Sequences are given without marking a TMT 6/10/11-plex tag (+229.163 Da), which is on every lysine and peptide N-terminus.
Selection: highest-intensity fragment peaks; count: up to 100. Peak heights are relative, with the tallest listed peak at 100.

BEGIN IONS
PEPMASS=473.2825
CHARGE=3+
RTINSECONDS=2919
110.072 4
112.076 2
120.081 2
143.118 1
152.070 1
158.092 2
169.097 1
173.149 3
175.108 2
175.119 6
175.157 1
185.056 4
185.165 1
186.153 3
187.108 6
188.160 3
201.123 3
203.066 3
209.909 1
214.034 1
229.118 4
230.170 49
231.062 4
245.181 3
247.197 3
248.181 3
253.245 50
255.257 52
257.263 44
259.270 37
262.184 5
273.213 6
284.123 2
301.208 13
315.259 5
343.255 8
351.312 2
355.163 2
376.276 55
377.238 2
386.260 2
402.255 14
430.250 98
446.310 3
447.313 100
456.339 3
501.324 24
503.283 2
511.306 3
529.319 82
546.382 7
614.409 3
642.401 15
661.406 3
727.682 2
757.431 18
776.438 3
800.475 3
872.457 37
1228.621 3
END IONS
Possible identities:
1. AEVIDDVAK 99%
Formula: C57[13C]8H110N12[15N]2O20 | Precursor mass error: +1.9 ppm | Explained intensity: 66% | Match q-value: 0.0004 | Neutral mass: 1416.826 Da | Order not fixed by the main ion series: none
Ions assigned:
  376.276 y1
  447.313 y2
  546.382 y3
  661.406 y4
  776.438 y5
  301.208 b1
  430.250 b2
  529.319 b3
  642.401 b4
  757.431 b5
  872.457 b6
  511.306 b3-H2O
  273.213 a1
  402.255 a2
  501.324 a3
  614.409 a4
  201.123 internal-EV-CO
  203.066 internal-DD-CO
  229.118 internal-EV
  231.062 internal-DD
  230.170 cleaved tag

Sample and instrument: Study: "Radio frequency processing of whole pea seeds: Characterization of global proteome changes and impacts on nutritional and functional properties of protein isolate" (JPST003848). Organism: Lathyrus oleraceus subsp. oleraceus. Conditions of this sample: material: seed protein isolate. For digestion, trypsin was used. The data come from Q Exactive.